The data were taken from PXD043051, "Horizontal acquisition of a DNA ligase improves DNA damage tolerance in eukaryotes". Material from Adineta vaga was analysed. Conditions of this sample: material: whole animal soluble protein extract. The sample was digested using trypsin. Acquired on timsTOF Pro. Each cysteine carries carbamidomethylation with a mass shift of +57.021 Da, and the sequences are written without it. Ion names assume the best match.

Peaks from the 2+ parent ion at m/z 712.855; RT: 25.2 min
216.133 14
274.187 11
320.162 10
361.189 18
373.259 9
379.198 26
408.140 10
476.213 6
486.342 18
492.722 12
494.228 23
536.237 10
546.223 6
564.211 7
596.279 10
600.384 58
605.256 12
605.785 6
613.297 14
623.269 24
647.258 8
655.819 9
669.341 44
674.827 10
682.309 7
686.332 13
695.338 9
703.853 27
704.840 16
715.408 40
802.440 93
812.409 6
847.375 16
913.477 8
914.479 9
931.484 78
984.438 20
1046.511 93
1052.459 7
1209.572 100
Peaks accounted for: b2 216.133, y2 274.187, b3-H2O 361.189, y3 373.259, b3 379.198, int(YDE) 408.140, b4-H2O 476.213, y4 486.342, b4 494.228, int(KYDE) 536.237, y10-H2O++ 596.279, y5 600.384, b5-H2O 605.256, b5 623.269, y11++ 669.341, p-H2O++ 703.853, y6 715.408, y7 802.440, y8-H2O 913.477, y8-H2O 13C 914.479, y8 931.484, y9 1046.511, b9 1052.459, y10 1209.572
Interpretation: SKYDESDNLVVR (very high)
Mods: none; Calculated mass: 1423.6943 Da; Cleavages seen: 10 of 11; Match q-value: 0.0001; Residues the ladder does not order: V11-R12